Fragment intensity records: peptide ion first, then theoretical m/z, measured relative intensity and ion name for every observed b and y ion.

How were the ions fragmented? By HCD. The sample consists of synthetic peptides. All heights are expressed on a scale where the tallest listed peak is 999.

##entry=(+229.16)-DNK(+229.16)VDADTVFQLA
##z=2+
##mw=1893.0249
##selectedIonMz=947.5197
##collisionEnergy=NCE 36
mz & RelativeIntensity & Annotation \\
203.139 & 40 & y2 \\
331.198 & 10 & y3 \\
345.197 & 100 & b1 \\
459.240 & 30 & b2 \\
551.319 & 70 & b6++ \\
608.832 & 999 & b7++ \\
659.356 & 959 & b8++ \\
678.382 & 10 & y6 \\
708.890 & 709 & b9++ \\
782.425 & 480 & b10++ \\
816.498 & 40 & b3 \\
846.454 & 340 & b11++ \\
902.996 & 20 & b12++ \\
915.566 & 40 & b4 \\
1030.593 & 90 & b5 \\
1101.630 & 20 & b6 \\
1216.657 & 110 & b7 \\
1317.705 & 80 & b8 \\
1416.773 & 60 & b9 \\
1563.842 & 40 & b10 \\
END

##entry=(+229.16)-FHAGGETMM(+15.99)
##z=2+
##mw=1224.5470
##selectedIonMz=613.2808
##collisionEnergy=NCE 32
mz & RelativeIntensity & Annotation \\
166.053 & 859 & y1 \\
297.094 & 390 & y2 \\
321.682 & 125 & b4++ \\
350.192 & 187 & b5++ \\
377.239 & 140 & b1 \\
398.141 & 62 & y3 \\
414.714 & 718 & b6++ \\
465.238 & 999 & b7++ \\
514.298 & 421 & b2 \\
530.758 & 109 & b8++ \\
585.335 & 343 & b3 \\
642.356 & 187 & b4 \\
699.378 & 203 & b5 \\
828.420 & 671 & b6 \\
929.468 & 437 & b7 \\
1060.508 & 203 & b8 \\
END

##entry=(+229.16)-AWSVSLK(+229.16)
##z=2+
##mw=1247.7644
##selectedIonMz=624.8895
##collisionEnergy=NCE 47
mz & RelativeIntensity & Annotation \\
301.207 & 999 & b1 \\
376.276 & 420 & y1 \\
487.287 & 260 & b2 \\
489.360 & 120 & y2 \\
574.319 & 340 & b3 \\
576.392 & 200 & y3 \\
673.387 & 100 & b4 \\
675.460 & 60 & y4 \\
760.419 & 90 & b5 \\
762.492 & 80 & y5 \\
948.572 & 30 & y6 \\
END

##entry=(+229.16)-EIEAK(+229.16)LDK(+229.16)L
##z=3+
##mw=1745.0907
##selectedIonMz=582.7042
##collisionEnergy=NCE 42
mz & RelativeIntensity & Annotation \\
359.213 & 759 & b1 \\
472.297 & 260 & b2 \\
489.360 & 999 & y2 \\
515.321 & 150 & b5++ \\
537.868 & 50 & y5++ \\
571.863 & 70 & b6++ \\
573.387 & 240 & y6++ \\
601.339 & 400 & b3 \\
604.387 & 260 & y3 \\
629.376 & 699 & b7++ \\
637.908 & 200 & y7++ \\
672.377 & 170 & b4 \\
694.450 & 190 & y8++ \\
717.471 & 220 & y4 \\
1074.729 & 20 & y5 \\
1257.745 & 20 & b7 \\
END

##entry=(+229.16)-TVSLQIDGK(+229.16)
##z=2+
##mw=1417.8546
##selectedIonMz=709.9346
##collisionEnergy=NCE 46
mz & RelativeIntensity & Annotation \\
331.218 & 999 & b1 \\
376.276 & 160 & y1 \\
430.286 & 519 & b2 \\
433.297 & 879 & y2 \\
517.318 & 799 & b3 \\
548.324 & 220 & y3 \\
630.402 & 220 & b4 \\
661.408 & 110 & y4 \\
758.461 & 220 & b5 \\
789.467 & 50 & y5 \\
871.545 & 20 & b6 \\
902.551 & 30 & y6 \\
986.572 & 40 & b7 \\
989.583 & 30 & y7 \\
END

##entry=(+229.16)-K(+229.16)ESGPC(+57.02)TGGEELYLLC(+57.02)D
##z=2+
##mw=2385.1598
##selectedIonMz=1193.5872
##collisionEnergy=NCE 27
mz & RelativeIntensity & Annotation \\
294.075 & 150 & y2 \\
407.159 & 70 & y3 \\
520.244 & 30 & y4 \\
587.428 & 30 & b1 \\
638.342 & 10 & b8++ \\
683.307 & 50 & y5 \\
716.471 & 40 & b2 \\
731.374 & 60 & b10++ \\
795.895 & 230 & b11++ \\
796.391 & 110 & y6 \\
803.503 & 20 & b3 \\
852.437 & 490 & b12++ \\
860.524 & 40 & b4 \\
933.969 & 829 & b13++ \\
990.511 & 999 & b14++ \\
1047.053 & 500 & b15++ \\
1117.608 & 10 & b6 \\
1127.068 & 130 & b16++ \\
1218.655 & 30 & b7 \\
1275.677 & 10 & b8 \\
1461.741 & 20 & b10 \\
1590.783 & 20 & b11 \\
1703.867 & 20 & b12 \\
END

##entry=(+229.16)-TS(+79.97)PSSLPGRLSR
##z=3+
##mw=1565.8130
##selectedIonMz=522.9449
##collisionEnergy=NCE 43
mz & RelativeIntensity & Annotation \\
175.119 & 999 & y1 \\
262.151 & 170 & y2 \\
266.172 & 80 & y4++ \\
294.682 & 50 & y5++ \\
331.218 & 340 & b1 \\
343.209 & 529 & y6++ \\
375.235 & 250 & y3 \\
399.751 & 150 & y7++ \\
443.267 & 140 & y8++ \\
486.783 & 50 & y9++ \\
498.216 & 180 & b2 \\
535.309 & 559 & y10++ \\
588.358 & 60 & y5 \\
653.342 & 250 & b10++ \\
685.410 & 370 & y6 \\
885.526 & 50 & y8 \\
972.559 & 70 & y9 \\
END

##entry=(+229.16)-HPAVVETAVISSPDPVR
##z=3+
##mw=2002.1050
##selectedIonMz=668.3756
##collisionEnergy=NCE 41
mz & RelativeIntensity & Annotation \\
175.119 & 310 & y1 \\
232.645 & 30 & b2++ \\
268.163 & 519 & b3++ \\
274.187 & 10 & y2 \\
292.164 & 10 & y5++ \\
317.697 & 599 & b4++ \\
367.229 & 739 & b1 \\
371.240 & 999 & y3 \\
431.753 & 180 & b6++ \\
464.282 & 40 & b2 \\
482.277 & 70 & b7++ \\
486.267 & 20 & y4 \\
517.795 & 20 & b8++ \\
535.319 & 350 & b3 \\
583.320 & 80 & y5 \\
634.387 & 490 & b4 \\
670.352 & 90 & y6 \\
733.456 & 150 & b5 \\
757.384 & 260 & y7 \\
862.498 & 70 & b6 \\
870.468 & 180 & y8 \\
963.546 & 30 & b7 \\
969.536 & 90 & y9 \\
1034.583 & 40 & b8 \\
1040.573 & 30 & y10 \\
1141.621 & 20 & y11 \\
END

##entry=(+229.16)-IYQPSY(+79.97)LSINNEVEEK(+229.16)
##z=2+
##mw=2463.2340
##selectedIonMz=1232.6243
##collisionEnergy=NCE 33
mz & RelativeIntensity & Annotation \\
343.254 & 430 & b1 \\
376.276 & 300 & y1 \\
505.318 & 220 & y2 \\
506.318 & 519 & b2 \\
634.376 & 999 & b3 \\
731.429 & 10 & b4 \\
733.429 & 130 & y4 \\
818.461 & 40 & b5 \\
862.472 & 50 & y5 \\
915.940 & 30 & y13++ \\
976.515 & 70 & y6 \\
1061.491 & 40 & b6 \\
1090.558 & 150 & y7 \\
1174.575 & 60 & b7 \\
1203.642 & 50 & y8 \\
1261.607 & 20 & b8 \\
1290.674 & 100 & y9 \\
1374.691 & 10 & b9 \\
1403.758 & 50 & y10 \\
1488.734 & 20 & b10 \\
1646.788 & 10 & y11 \\
1731.819 & 20 & b12 \\
1830.888 & 120 & b13 \\
END